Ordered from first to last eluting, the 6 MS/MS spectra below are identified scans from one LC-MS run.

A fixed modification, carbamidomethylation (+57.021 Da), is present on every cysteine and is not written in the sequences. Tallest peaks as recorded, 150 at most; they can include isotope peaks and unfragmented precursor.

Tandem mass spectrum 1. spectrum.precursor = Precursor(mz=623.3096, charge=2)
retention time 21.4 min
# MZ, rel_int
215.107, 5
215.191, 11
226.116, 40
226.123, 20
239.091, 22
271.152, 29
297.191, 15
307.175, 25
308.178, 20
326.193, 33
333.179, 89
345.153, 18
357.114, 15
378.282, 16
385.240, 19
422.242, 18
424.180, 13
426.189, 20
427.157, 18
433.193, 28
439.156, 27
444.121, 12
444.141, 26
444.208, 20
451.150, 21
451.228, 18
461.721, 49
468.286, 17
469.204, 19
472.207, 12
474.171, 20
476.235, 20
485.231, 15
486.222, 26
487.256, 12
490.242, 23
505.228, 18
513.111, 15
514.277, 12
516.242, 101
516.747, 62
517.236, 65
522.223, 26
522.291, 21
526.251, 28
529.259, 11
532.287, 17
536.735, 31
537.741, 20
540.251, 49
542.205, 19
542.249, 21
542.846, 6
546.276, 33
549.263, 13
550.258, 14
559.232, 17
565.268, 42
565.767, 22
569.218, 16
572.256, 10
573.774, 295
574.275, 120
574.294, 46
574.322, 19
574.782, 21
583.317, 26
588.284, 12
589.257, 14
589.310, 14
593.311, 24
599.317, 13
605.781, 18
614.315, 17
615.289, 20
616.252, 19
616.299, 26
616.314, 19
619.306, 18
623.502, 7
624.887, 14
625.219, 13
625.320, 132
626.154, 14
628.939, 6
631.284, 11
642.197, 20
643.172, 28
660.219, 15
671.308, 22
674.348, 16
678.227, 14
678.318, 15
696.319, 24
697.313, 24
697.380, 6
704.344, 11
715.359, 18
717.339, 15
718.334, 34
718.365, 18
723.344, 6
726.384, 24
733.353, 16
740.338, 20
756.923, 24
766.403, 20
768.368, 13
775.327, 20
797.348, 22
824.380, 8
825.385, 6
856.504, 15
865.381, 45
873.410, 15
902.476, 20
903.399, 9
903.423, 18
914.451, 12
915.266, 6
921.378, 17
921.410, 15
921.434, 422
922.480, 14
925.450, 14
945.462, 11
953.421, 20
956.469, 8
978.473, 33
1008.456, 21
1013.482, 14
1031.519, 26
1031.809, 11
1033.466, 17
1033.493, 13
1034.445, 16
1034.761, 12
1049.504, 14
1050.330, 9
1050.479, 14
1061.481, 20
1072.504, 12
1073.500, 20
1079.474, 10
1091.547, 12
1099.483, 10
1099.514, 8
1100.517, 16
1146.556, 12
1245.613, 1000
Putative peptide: VPQPGAFSEADK (very high)
Calculated monoisotopic mass: 1244.6037 Da | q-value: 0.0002 | Taxon: Brucella abortus
Fragment assignments:
297.191 → a3
307.175 → b3-18
333.179 → y3
422.242 → b4
444.208 → y4-18
516.242 → y10-18(2+)
516.747 → y10-18(2+)+i
532.287 → b6-18
549.263 → y5
565.268 → y11-17(2+)
565.767 → y11-17(2+)+i
573.774 → y11(2+)
574.275 → y11(2+)+i
574.782 → y11(2+)+2i
614.315 → parent-18(2+)
678.318 → y6-18
696.319 → y6
697.380 → b7
766.403 → b8-18
824.380 → y8
825.385 → y8+i
903.423 → y9-18
921.434 → y9
1049.504 → y10
1099.514 → b11
1146.556 → y11
1245.613 → parent

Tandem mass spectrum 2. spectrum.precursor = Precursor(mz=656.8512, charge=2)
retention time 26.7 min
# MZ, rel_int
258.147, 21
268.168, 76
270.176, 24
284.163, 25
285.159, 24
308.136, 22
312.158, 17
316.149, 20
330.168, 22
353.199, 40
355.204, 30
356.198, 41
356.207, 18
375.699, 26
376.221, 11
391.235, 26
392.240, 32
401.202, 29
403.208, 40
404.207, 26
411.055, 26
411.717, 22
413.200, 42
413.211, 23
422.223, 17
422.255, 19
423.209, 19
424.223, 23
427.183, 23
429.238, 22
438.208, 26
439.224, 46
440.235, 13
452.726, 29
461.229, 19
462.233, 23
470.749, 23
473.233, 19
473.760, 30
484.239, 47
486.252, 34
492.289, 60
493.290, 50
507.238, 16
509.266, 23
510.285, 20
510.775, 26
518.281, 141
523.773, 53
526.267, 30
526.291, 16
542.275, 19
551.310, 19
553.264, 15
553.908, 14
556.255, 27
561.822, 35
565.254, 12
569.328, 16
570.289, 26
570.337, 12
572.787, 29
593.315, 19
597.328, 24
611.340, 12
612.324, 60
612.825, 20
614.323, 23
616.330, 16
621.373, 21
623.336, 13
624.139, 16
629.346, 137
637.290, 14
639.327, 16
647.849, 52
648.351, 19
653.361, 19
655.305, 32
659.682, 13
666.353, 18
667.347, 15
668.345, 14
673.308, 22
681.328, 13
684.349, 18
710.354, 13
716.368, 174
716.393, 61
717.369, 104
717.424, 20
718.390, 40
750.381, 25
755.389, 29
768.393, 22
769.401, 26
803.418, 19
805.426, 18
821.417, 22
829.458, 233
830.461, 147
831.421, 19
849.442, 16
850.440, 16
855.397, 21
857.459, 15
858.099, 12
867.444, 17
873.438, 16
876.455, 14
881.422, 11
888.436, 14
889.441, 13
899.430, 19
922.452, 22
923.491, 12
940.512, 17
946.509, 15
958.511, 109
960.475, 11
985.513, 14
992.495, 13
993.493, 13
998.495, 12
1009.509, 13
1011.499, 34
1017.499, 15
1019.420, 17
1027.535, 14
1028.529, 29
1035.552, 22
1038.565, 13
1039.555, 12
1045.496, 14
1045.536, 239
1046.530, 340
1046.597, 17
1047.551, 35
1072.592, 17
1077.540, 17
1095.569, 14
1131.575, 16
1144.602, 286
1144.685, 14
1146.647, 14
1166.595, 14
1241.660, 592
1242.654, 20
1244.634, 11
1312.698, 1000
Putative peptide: APVSEISHTLMK (very high)
Calculated monoisotopic mass: 1311.6857 Da | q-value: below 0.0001 | Taxon: Brucella abortus
Fragment assignments:
268.168 → b3
284.163 → internal PVS
312.158 → internal SEI-18
316.149 → internal VSE
330.168 → internal SEI
355.204 → b4
391.235 → y3
429.238 → internal VSEI
452.726 → b9-18(2+)
470.749 → y8-18(2+)
484.239 → b5
492.289 → y4
509.266 → b10-18(2+)
518.281 → b10(2+)
526.291 → internal PVSEI
569.328 → a6
597.328 → b6
611.340 → y5-18
612.324 → y5-17
629.346 → y5
647.849 → parent-18(2+)
648.351 → parent-18(2+)+i
666.353 → b7-18
684.349 → b7
716.368 → y6
717.369 → y6+i
803.418 → b8-18
821.417 → b8
829.458 → y7
830.461 → y7+i
922.452 → b9
940.512 → y8-18
958.511 → y8
1027.535 → y9-18
1028.529 → y9-17
1035.552 → b10
1045.536 → y9
1144.602 → y10
1166.595 → b11
1241.660 → y11
1242.654 → y11+i
1312.698 → parent

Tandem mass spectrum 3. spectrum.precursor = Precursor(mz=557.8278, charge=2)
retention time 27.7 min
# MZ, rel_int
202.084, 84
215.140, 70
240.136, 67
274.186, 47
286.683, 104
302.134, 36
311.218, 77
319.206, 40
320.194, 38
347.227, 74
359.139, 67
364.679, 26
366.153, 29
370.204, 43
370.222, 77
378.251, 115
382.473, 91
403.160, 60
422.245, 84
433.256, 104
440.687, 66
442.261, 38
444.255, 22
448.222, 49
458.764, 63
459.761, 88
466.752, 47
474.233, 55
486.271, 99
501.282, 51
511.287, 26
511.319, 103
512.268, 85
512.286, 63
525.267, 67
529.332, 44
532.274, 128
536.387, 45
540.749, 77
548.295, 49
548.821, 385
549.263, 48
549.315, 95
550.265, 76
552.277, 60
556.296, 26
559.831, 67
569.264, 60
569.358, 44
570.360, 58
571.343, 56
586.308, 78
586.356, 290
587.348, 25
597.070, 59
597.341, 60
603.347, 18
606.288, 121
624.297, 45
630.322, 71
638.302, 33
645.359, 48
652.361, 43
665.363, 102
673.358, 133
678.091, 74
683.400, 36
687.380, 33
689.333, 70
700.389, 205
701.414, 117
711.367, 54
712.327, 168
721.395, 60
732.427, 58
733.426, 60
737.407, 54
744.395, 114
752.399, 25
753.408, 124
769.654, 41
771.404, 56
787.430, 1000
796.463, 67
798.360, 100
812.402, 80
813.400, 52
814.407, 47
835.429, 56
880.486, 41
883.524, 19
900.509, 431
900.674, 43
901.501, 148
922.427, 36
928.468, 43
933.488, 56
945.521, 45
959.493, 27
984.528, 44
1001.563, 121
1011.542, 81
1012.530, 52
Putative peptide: LTISNGPLTAK (very high)
Calculated monoisotopic mass: 1113.6394 Da | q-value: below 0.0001 | Taxon: Brucella abortus
Fragment assignments:
215.140 → b2
501.282 → y10(2+)
511.287 → b5-18
511.319 → y5-18
512.268 → b5-17
529.332 → y5
548.821 → parent-18(2+)
549.315 → parent-17(2+)
586.308 → b6
586.356 → y6
665.363 → b7-18
700.389 → y7
787.430 → y8
796.463 → b8
880.486 → b9-17
900.509 → y9
984.528 → y10-17
1001.563 → y10

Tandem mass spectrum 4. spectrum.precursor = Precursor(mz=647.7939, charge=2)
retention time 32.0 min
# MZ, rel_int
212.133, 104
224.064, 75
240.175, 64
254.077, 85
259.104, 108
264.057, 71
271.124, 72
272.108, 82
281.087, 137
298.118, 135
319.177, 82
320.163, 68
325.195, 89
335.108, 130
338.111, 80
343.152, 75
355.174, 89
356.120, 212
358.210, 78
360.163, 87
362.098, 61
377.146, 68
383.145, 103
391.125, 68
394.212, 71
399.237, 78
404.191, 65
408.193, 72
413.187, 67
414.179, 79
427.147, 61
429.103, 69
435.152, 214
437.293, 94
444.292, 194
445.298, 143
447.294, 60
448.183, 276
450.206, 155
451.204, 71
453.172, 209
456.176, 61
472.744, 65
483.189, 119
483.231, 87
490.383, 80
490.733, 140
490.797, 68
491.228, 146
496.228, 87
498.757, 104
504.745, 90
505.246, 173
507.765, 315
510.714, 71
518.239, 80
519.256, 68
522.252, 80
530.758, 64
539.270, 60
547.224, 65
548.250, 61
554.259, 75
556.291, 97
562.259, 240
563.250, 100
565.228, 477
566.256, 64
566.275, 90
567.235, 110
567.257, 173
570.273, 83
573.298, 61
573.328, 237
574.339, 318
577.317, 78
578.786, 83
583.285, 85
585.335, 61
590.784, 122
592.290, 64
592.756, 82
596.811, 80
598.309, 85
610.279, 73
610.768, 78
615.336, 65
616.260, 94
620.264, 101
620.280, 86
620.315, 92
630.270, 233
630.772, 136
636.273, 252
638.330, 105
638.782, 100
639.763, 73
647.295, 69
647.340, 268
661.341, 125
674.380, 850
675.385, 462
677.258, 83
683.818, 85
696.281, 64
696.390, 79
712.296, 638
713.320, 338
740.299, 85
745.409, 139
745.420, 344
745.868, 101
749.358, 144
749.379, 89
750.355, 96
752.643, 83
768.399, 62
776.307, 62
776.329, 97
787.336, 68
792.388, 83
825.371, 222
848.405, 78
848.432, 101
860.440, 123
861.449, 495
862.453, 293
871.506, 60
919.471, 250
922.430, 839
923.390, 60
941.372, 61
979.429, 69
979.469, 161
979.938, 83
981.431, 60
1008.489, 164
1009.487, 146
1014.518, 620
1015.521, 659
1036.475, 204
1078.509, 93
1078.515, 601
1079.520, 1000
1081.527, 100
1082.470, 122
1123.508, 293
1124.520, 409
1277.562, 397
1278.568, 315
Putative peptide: GNSGGPLFDMDGK (very high)
Calculated monoisotopic mass: 1293.5660 Da | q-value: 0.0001 | Taxon: Brucella abortus
Fragment assignments:
259.104 → b3
298.118 → b4-18
356.120 → b5-17
358.210 → internal PLF
362.098 → internal DMD
404.191 → y7-18(2+)
413.187 → y7(2+)
450.206 → y4
451.204 → y4+i
453.172 → b6-17
547.224 → y5-18
562.259 → y11(2+)
565.228 → y5
566.256 → b7-17
583.285 → b7
610.279 → y12-18(2+)
610.768 → y12-17(2+)
638.782 → parent-18(2+)
712.296 → y6
713.320 → b8-17
825.371 → y7
922.430 → y8
979.469 → y9
1036.475 → y10
1123.508 → y11
1124.520 → y11+i

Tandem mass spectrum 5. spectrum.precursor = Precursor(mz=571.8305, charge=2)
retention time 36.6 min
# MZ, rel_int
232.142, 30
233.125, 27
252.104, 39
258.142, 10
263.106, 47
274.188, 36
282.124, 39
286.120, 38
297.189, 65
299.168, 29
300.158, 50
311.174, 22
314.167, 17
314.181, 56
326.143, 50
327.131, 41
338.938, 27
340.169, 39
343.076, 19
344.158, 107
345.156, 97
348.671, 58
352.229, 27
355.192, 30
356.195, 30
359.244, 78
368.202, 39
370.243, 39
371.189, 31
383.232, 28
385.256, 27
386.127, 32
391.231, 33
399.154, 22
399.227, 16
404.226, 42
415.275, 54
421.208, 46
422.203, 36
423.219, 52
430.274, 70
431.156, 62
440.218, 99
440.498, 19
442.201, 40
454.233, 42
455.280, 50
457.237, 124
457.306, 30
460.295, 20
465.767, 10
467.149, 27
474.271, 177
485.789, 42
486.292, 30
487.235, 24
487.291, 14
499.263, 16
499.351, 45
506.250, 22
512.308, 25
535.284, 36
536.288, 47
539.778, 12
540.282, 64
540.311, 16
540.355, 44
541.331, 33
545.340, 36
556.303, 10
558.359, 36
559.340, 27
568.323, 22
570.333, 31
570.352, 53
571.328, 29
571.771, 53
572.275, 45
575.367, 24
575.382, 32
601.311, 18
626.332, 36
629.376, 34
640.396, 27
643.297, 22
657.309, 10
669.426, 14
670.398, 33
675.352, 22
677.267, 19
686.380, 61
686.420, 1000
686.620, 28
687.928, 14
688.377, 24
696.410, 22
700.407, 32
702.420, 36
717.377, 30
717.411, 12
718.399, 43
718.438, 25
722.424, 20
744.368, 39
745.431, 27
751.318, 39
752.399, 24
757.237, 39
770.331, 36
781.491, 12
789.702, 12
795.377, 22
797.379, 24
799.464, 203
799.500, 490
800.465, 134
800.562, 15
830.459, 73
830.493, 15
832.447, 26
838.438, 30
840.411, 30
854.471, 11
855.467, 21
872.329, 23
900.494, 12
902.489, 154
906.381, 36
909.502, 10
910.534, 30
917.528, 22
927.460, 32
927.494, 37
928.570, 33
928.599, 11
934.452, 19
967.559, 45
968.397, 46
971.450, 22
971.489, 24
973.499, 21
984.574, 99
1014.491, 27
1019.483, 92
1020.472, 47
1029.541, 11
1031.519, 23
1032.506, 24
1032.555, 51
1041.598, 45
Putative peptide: TGGQILVDALR (very high)
Calculated monoisotopic mass: 1141.6455 Da | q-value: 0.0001 | Taxon: Brucella abortus
Fragment assignments:
299.168 → internal GQI
326.143 → b4-18
327.131 → b4-17
344.158 → b4
359.244 → y3
440.218 → b5-17
455.280 → y8-18(2+)
457.237 → b5
474.271 → y4
512.308 → y10-18(2+)
556.303 → y5-17
686.420 → y6
781.491 → y7-18
799.500 → y7
838.438 → b9-17
855.467 → b9
910.534 → y8-17
967.559 → y9-17
984.574 → y9
1041.598 → y10

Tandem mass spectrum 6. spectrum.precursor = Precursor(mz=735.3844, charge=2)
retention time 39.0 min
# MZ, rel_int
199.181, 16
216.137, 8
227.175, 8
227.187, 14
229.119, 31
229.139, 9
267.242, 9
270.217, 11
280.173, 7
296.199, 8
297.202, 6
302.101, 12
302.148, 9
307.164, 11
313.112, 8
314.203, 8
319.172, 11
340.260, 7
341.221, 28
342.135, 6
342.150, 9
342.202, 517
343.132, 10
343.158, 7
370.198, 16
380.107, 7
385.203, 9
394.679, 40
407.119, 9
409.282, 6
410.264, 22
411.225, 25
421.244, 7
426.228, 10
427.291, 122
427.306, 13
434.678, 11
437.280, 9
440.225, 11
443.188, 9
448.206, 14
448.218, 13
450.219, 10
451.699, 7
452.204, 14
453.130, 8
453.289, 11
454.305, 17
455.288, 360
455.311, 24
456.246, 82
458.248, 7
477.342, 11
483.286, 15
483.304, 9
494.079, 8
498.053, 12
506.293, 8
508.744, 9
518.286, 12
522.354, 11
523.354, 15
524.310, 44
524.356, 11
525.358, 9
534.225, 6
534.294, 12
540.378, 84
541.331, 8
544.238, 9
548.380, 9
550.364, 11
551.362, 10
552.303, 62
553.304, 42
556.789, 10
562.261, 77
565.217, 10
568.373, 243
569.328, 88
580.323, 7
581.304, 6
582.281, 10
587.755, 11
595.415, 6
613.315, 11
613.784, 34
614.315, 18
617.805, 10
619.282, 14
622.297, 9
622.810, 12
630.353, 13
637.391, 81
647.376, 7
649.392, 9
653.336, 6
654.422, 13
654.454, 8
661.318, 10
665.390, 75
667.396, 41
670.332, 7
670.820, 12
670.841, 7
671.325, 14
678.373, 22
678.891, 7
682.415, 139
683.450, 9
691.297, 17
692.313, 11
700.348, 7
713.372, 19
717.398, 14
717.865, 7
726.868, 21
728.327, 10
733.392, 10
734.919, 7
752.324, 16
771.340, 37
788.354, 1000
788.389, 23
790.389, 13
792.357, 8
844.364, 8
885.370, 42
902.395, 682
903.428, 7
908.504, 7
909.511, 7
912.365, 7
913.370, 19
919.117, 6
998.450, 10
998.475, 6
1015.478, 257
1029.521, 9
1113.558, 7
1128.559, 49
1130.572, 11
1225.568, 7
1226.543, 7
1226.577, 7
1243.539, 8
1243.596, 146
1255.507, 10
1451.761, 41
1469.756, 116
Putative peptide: LIDLLNPENESGR (very high)
Calculated monoisotopic mass: 1468.7522 Da | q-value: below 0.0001 | Taxon: Brucella abortus
Fragment assignments:
199.181 → a2
227.175 → b2
229.119 → internal ID
302.148 → y3-17
314.203 → a3
319.172 → y3
341.221 → internal LLN
342.202 → b3
394.679 → y7(2+)
427.291 → a4
437.280 → b4-18
443.188 → y8-17(2+)
448.218 → y4
451.699 → y8(2+)
455.288 → b4
456.246 → internal DLLN
540.378 → a5
544.238 → y5-18
550.364 → b5-18
562.261 → y5
568.373 → b5
613.784 → y11-17(2+)
622.297 → y11(2+)
654.422 → a6
665.390 → b6-17
670.332 → y12-17(2+)
682.415 → b6
691.297 → y6
726.868 → parent-17(2+)
771.340 → y7-17
788.354 → y7
885.370 → y8-17
902.395 → y8
908.504 → b8
909.511 → b8+i
998.450 → y9-17
1015.478 → y9
1128.559 → y10
1225.568 → y11-18
1226.577 → y11-17
1243.596 → y11
1469.756 → parent

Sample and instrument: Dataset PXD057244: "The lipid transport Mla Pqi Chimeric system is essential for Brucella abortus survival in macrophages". Derived from Brucella abortus. The study characterises Mpc, a lipid transport complex with homology to the Mla and Pqi systems, in Brucella abortus, looking at its roles in envelope stress tolerance, macrophage survival and outer membrane vesicle lipid composition. This proteomics dataset is a Strep-tag pull-down of MpcA from a strain carrying chromosomal MpcA-StrepTag, used to identify its interaction partners. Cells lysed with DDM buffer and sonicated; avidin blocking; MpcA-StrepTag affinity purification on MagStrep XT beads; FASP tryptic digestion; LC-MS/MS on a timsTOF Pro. Recorded for this sample: material: cell lysate; extract: Strep-tag affinity pull-down of MpcA (MagStrep XT beads). The digest was prepared with trypsin. Mass spectrometer: timsTOF Pro.